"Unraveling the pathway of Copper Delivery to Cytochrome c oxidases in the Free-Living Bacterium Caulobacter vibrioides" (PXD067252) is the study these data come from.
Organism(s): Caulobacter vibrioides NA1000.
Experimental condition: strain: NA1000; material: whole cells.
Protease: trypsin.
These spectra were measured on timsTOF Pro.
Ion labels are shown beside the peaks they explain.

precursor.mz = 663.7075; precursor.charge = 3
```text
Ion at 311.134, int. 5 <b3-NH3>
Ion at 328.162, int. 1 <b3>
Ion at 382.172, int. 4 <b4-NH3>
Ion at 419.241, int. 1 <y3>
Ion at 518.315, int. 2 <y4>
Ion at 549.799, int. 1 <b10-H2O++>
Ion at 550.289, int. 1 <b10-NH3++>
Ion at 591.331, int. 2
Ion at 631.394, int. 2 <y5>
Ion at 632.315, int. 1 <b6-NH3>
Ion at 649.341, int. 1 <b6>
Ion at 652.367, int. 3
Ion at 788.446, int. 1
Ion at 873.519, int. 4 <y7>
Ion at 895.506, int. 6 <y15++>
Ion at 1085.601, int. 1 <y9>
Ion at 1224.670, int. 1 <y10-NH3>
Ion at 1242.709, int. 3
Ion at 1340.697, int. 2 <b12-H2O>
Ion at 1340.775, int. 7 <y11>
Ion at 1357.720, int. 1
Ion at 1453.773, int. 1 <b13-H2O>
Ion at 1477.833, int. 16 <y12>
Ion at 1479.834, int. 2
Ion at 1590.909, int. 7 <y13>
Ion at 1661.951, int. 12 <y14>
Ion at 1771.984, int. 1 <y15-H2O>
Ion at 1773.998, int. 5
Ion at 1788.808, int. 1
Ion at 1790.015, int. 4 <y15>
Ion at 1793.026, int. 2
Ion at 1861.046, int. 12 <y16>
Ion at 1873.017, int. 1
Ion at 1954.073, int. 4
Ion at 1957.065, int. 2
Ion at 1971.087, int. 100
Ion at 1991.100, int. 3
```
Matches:
* QAQALHVRPDLEIVMLR [99%]
Mods: none
Monoisotopic mass: 1988.0989 Da
Error: +0.9 ppm
Explained intensity: 42%
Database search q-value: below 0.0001
Observed mass: 1988.101 Da
Residues whose order the peaks leave open: V7-R8, P9-D10, L11-E12, M15-R17